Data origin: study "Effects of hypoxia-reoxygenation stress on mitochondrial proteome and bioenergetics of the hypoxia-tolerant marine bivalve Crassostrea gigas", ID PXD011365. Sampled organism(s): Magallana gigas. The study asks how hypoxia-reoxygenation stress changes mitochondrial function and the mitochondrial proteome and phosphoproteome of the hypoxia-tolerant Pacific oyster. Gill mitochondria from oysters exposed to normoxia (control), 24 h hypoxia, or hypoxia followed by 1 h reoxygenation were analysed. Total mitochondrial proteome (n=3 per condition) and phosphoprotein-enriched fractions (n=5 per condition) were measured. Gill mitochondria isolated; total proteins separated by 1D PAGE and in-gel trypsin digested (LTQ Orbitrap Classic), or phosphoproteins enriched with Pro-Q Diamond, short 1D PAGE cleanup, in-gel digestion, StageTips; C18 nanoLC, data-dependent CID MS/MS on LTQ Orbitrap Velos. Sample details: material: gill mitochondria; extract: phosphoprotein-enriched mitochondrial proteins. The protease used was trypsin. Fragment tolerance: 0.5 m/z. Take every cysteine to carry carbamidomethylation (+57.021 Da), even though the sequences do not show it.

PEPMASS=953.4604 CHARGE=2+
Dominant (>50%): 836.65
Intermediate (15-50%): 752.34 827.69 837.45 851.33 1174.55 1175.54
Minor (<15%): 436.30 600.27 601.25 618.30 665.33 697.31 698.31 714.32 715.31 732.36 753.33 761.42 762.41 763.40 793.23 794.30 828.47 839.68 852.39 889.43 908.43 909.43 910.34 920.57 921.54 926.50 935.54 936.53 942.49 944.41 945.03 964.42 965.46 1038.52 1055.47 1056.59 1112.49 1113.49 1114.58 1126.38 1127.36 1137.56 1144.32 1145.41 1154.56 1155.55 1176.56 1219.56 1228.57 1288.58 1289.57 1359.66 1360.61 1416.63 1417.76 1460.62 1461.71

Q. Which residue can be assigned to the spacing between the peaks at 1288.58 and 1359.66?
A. Difference 71.08, in line with alanine (A) (residue mass 71.04).

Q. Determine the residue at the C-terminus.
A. Lysine, symbol K.

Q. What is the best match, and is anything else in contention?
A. FSPNTANPIIVSCGWDK
Confidence in the match: 99%

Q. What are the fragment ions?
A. b6-H2O (600.27) | b6 (618.30) | y5 (665.33) | b7-H2O (714.32) | b7-NH3 (715.31) | b7 (732.36) | y6 (752.34) | y6 M+1 (753.33) | y15²⁺ (836.65) | y7 (851.33) | y7 M+1 (852.39) | b9 (942.49) | p-H2O²⁺ (944.41) | y8 (964.42) | y8 M+1 (965.46) | b10-NH3 (1038.52) | b10 (1055.47) | b11-NH3 (1137.56) | b11 (1154.56) | b11 M+1 (1155.55) | y10 (1174.55) | y10 M+1 (1175.54) | y11 (1288.58) | y11 M+1 (1289.57) | y12 (1359.66) | y12 M+1 (1360.61) | y13 (1460.62)

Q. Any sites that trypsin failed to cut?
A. It has none.

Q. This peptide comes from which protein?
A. Small ribosomal subunit protein RACK1 (CGI_10025934, K1RV41), residues 156 to 172 (not unique: other genes encoding it, 5).